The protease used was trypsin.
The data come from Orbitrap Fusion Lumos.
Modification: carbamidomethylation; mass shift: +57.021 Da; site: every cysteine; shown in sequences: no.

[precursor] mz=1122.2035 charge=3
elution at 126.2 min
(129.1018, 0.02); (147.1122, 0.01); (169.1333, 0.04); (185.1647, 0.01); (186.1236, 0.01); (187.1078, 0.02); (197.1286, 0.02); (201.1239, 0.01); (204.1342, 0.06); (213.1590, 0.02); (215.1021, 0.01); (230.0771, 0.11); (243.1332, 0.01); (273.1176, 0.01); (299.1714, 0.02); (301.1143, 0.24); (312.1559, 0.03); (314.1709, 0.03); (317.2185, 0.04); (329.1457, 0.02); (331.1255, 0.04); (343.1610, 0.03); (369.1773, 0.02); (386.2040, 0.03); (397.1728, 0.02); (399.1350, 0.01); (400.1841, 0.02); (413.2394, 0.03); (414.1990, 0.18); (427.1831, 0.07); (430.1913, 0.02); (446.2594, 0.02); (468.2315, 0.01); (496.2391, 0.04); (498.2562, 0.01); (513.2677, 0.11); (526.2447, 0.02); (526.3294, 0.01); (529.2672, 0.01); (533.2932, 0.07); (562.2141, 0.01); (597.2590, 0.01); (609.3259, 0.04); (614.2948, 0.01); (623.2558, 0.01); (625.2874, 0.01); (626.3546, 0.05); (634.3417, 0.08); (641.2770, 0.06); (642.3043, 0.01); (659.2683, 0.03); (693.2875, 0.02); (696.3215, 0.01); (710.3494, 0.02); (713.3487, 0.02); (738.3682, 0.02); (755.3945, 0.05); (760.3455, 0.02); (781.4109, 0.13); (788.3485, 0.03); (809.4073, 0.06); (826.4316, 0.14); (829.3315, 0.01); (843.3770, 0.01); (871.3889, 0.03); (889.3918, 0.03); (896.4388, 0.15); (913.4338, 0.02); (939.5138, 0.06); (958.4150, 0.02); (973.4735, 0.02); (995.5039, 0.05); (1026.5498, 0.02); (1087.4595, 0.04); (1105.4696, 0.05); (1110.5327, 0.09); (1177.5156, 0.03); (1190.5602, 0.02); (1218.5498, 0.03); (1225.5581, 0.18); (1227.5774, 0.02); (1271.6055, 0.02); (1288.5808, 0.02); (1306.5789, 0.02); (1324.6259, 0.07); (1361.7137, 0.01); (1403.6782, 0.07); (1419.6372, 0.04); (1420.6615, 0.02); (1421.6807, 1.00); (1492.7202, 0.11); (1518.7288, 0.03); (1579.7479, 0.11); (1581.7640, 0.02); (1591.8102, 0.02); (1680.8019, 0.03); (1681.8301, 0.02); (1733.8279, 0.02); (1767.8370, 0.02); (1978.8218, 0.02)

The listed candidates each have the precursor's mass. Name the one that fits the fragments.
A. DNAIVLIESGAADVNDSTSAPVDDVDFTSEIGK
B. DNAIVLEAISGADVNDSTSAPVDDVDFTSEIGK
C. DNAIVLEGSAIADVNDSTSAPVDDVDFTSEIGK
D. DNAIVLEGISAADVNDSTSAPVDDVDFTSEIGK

DNAIVLEAISGADVNDSTSAPVDDVDFTSEIGK, choice B.

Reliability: 0.99
Fragment annotation:
y_1-H2O	129.1018
y_1	147.1122
internal PV-CO	169.1333
internal IV-CO	185.1647
y_2-H2O	186.1236
y_2-NH3	187.1078
internal PV	197.1286
internal IS	201.1239
y_2	204.1342
internal IV	213.1590
internal DV	215.1021
b_2	230.0771
internal LE	243.1332
a_3	273.1176
internal NAI	299.1714
b_3	301.1143
internal PVD	312.1559
internal LEA	314.1709
y_3	317.2185
internal DVN	329.1457
internal SGAD	331.1255
internal GADV	343.1610
a_4	386.2040
b_4-NH3	397.1728
internal ADVN	400.1841
internal VLEA	413.2394
b_4	414.1990
internal PVDD	427.1831
y_4	446.2594
b_5-NH3	496.2391
y_9(2+)	498.2562
b_5	513.2677
y_5	533.2932
b_6-NH3	609.3259
b_6	626.3546
y_6	634.3417
internal PVDDVD	641.2770
b_7-NH3	738.3682
b_7	755.3945
y_7	781.4109
b_8-NH3	809.4073
b_8	826.4316
y_8	896.4388
b_9	939.5138
y_9	995.5039
b_10	1026.5498
y_10	1110.5327
y_11	1225.5581
y_12	1324.6259
y_13-H2O	1403.6782
y_13	1421.6807
y_14	1492.7202
y_15	1579.7479
y_16	1680.8019
y_17	1767.8370